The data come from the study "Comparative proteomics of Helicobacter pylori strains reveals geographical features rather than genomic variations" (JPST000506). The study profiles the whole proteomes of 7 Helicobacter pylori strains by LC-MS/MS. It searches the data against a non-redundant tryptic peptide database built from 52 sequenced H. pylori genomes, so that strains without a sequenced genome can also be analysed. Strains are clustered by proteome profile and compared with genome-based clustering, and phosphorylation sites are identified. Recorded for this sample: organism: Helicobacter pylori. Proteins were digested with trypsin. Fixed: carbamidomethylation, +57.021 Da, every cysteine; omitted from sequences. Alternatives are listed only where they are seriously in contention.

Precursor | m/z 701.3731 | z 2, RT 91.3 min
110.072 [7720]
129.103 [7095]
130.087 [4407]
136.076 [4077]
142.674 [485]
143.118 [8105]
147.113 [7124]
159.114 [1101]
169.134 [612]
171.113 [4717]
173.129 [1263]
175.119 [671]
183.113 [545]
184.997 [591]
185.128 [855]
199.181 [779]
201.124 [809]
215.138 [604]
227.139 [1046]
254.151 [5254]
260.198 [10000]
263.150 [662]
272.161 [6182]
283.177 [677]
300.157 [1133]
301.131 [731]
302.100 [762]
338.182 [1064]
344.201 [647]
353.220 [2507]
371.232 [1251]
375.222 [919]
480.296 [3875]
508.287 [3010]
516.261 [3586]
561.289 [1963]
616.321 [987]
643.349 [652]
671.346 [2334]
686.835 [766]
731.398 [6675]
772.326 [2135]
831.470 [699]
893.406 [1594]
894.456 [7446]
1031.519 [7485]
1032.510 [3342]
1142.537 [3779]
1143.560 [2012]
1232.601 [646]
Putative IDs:
1) AVTVHYGLGEDLK	99%
Modified residues: none | Calculated mass: 1400.7300 Da | Backbone bonds with an ion: 9 of 12 | Neutral mass: 1400.732 Da | Order taken from the database: A1-V2, G7-L8, G9-E10
Ion assignments: 260.198 = y2, 143.118 = a2, 110.072 = imm H, 1031.519 = y9, 894.456 = y8, 147.113 = y1, 129.103 = y1-H2O, 731.398 = y7, 272.161 = b3, 254.151 = b3-H2O, 171.113 = b2, 130.087 = y1-NH3, 136.076 = imm Y, 480.296 = a5, 1142.537 = b11, 516.261 = y9^2, 508.287 = b5, 353.220 = b4-H2O, 671.346 = b6, 561.289 = y5, 173.129 = int VT-CO, 371.232 = b4, 300.157 = int LGE, 338.182 = int TVH, 616.321 = y11^2, 375.222 = y3, 201.124 = int VT, 302.100 = int GED, 301.131 = int HY, 183.113 = int VT-H2O